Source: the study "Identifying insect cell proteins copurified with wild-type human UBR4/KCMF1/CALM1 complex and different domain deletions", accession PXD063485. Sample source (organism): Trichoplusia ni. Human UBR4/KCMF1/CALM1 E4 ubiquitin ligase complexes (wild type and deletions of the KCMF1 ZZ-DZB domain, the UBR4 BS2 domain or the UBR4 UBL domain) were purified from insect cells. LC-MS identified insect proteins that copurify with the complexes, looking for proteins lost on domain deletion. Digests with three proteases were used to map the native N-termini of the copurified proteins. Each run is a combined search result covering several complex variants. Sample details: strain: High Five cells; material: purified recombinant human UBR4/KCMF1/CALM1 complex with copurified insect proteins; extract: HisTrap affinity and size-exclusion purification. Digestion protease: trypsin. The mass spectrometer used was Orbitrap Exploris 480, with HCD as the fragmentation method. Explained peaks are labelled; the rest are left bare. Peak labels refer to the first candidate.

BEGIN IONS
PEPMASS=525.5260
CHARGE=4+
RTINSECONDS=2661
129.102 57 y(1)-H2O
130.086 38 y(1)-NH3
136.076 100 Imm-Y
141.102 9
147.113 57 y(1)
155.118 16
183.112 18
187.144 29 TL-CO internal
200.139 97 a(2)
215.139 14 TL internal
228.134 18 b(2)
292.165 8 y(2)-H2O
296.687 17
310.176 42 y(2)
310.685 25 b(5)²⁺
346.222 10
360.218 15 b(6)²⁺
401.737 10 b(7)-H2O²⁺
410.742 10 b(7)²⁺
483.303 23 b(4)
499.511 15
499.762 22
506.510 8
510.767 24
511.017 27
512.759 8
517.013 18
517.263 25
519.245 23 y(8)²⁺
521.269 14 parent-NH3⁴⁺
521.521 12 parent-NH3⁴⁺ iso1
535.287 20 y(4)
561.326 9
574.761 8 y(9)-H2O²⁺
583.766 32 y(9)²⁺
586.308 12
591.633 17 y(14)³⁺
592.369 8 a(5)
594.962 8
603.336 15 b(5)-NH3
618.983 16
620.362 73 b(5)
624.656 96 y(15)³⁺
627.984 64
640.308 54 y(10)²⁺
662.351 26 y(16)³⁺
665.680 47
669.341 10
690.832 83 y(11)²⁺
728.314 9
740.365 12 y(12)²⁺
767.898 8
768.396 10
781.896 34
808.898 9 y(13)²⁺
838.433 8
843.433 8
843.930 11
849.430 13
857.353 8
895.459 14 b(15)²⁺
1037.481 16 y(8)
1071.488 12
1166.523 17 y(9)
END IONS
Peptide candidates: {"NLVRHVTLEC(+57.02)GREPQYK": 0.99}
Mods: carbamidomethylation on C10
Theoretical neutral mass: 2098.0742 Da
Share of listed intensity explained: 68%
Bonds covered: 12 of 16
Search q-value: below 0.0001
From protein: Longitudinals lacking protein, isoforms F/I/K/T-like isoform X4 (LOC113498135, A0A7E5VZX1)
Residues: 351-367
Organism: Trichoplusia ni
Order taken from the database: C10-E13, P14-Q15